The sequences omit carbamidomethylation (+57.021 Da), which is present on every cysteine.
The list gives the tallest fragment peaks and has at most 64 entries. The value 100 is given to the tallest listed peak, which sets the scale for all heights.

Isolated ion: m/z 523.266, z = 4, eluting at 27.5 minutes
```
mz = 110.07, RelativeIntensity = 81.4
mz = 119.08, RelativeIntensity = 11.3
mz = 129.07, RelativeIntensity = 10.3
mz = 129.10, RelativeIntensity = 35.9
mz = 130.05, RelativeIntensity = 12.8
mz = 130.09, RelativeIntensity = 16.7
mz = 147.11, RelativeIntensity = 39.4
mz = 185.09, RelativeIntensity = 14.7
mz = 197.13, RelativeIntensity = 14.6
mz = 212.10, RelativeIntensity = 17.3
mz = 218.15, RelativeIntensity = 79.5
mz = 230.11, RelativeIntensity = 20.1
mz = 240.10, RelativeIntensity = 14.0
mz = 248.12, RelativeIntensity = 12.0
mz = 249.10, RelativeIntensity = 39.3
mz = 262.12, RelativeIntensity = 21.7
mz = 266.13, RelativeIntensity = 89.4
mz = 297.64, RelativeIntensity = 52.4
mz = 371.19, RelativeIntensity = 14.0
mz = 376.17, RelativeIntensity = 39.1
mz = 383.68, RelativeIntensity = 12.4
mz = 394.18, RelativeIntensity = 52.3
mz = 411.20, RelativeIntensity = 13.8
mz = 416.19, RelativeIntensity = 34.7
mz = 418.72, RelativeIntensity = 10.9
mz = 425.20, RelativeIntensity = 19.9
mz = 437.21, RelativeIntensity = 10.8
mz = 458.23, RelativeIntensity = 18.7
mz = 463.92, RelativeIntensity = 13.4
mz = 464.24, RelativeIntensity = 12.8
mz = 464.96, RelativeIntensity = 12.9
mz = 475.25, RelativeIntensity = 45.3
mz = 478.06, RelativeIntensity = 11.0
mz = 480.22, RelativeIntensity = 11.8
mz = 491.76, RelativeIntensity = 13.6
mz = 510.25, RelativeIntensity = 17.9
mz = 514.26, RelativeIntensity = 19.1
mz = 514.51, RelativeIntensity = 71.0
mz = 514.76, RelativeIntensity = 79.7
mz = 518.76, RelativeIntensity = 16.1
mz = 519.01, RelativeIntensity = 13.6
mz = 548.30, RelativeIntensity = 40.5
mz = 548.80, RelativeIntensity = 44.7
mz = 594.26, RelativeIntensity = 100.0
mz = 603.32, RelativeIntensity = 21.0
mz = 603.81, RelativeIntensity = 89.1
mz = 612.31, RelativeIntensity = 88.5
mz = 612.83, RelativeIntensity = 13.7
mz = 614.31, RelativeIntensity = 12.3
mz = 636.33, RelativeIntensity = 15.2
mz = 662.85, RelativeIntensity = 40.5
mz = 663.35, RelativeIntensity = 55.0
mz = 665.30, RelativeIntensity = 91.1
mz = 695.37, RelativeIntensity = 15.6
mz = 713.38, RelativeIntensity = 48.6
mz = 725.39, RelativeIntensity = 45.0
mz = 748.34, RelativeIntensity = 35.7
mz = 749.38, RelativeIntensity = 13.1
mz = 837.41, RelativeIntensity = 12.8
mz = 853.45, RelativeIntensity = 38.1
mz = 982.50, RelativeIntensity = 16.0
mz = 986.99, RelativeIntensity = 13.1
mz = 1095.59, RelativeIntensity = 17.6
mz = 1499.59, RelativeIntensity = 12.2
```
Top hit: HQQEAATTQLEQLHQEAK
Est. probability: 0.99
Alternatives: -
Mods: none
Theoretical neutral mass: 2089.0188 Da
Cleavages seen: 14 of 17
From protein: Centrosome-associated protein CEP250 (CEP250, Q9BV73)
Protein's organism: Homo sapiens
Labelled peaks: 110.07 -> immonium H; 129.10 -> y1-H2O; 130.09 -> y1-NH3; 147.11 -> y1; 212.10 -> int. TQ-H2O; 218.15 -> y2; 230.11 -> int. TQ; 249.10 -> b2-NH3; 262.12 -> b4²⁺; 266.13 -> b2; 297.64 -> b5²⁺; 371.19 -> int. QLE; 376.17 -> b3-H2O; 383.68 -> b7²⁺; 394.18 -> b3; 418.72 -> y7-NH3²⁺; 425.20 -> b8-H2O²⁺; 458.23 -> y4-NH3; 475.25 -> y4; 491.76 -> y8²⁺; 518.76 -> prec-H2O⁴⁺; 519.01 -> prec-NH3⁴⁺; 548.30 -> y9²⁺; 548.80 -> y9²⁺ isotope; 594.26 -> b5; 603.32 -> y10-H2O²⁺; 603.81 -> y10-NH3²⁺; 612.31 -> y5; 662.85 -> y11²⁺; 663.35 -> y11²⁺ isotope; 665.30 -> b6; 713.38 -> y12²⁺; 725.39 -> y6; 748.34 -> b7-H2O; 853.45 -> y7; 982.50 -> y8; 1095.59 -> y9

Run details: The sample comes from Homo sapiens. The peptides result from digestion with trypsin. The fragments were produced by HCD.